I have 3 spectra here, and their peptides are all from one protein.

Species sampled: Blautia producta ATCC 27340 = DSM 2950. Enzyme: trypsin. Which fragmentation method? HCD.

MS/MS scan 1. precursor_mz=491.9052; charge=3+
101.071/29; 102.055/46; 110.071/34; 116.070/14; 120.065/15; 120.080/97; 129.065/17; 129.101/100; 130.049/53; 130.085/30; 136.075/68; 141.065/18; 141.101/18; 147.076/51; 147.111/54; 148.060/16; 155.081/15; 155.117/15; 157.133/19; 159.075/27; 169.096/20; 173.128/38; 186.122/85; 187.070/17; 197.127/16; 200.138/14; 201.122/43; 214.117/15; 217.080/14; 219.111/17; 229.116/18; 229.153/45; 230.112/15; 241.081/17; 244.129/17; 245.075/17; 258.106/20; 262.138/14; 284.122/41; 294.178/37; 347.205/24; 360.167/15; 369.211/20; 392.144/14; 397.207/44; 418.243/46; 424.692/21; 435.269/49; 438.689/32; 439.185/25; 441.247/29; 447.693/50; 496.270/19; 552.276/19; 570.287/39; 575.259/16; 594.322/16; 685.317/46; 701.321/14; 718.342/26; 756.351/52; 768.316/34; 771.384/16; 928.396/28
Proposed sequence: KAFAQGDADEFFK
Certainty: 99%
Interpreted peaks: 129.101 is y1-H2O, 120.080 is imm. F, 147.111 is y1, 756.351 is y6, 685.317 is y5, 418.243 is b4, 102.055 is imm. E, 570.287 is y4, 294.178 is y2, 130.085 is y1-NH3, 441.247 is y3, 101.071 is imm. Q, 928.396 is y8, 718.342 is b7, 347.205 is b3, 552.276 is y4-H2O, 771.384 is b8-H2O, 701.321 is b7-NH3, 392.144 is DEF internal, 200.138 is b2

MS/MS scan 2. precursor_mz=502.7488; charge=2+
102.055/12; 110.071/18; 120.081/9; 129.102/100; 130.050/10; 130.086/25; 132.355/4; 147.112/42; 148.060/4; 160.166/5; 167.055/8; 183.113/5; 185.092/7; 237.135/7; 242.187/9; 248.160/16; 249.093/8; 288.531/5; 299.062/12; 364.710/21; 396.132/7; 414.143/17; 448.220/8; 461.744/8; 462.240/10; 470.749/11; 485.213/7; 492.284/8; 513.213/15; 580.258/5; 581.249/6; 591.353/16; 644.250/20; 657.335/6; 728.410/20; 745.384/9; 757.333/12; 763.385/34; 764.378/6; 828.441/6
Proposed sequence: M[+15.9949]EHVMLTK
Certainty: 99%
Interpreted peaks: 129.102 is y1-H2O, 147.112 is y1, 130.086 is y1-NH3, 364.710 is y6 2+, 728.410 is y6, 644.250 is b5, 110.071 is imm. H, 414.143 is b3, 248.160 is y2, 591.353 is y5, 513.213 is b4, 102.055 is imm. E, 757.333 is b6, 470.749 is precursor-CH4SO 2+, 492.284 is y4, 249.093 is a2, 237.135 is HV internal, 396.132 is b3-H2O, 485.213 is a4, 580.258 is b5-CH4SO

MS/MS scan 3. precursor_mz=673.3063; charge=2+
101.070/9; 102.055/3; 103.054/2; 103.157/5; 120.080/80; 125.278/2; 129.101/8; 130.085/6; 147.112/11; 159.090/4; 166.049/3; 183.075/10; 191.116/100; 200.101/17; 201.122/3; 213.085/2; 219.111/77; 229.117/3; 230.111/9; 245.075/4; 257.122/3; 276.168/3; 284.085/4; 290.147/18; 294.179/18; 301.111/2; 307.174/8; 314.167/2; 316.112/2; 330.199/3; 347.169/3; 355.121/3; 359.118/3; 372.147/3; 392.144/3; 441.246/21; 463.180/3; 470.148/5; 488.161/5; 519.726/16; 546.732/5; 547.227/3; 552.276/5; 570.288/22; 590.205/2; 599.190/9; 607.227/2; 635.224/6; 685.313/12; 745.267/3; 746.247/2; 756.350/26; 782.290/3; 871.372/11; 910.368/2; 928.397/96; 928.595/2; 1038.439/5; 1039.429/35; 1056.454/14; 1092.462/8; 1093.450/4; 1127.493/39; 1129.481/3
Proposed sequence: AFAQGDADEFFK
Certainty: 99%
Interpreted peaks: 191.116 is a2, 928.397 is y8, 120.080 is imm. F, 219.111 is b2, 1127.493 is y10, 1039.429 is y9-NH3, 756.350 is y6, 570.288 is y4, 441.246 is y3, 294.179 is y2, 290.147 is b3, 200.101 is AQ internal, 519.726 is y9-H2O 2+, 1056.454 is y9, 685.313 is y5, 147.112 is y1, 871.372 is y7, 101.070 is imm. Q, 129.101 is y1-H2O, 130.085 is y1-NH3, 1038.439 is y9-H2O, 552.276 is y4-H2O, 245.075 is DE internal, 347.169 is FAQ internal, 392.144 is DEF internal, 463.180 is ADEF internal, 372.147 is AQGD internal, 276.168 is y2-H2O, 257.122 is AQG internal, 359.118 is GDAD internal, 102.055 is imm. E, 301.111 is QGD internal, 316.112 is ADE internal

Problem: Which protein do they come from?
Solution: Hpt domain-containing protein (GXM18_00065, A0ABX6J1R8).

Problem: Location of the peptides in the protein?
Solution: MEHVMLTK (1-8), KAFAQGDADEFFK (48-60), AFAQGDADEFFK (49-60).

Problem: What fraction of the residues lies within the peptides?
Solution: They account for 21 of the protein's 117 residues (18%).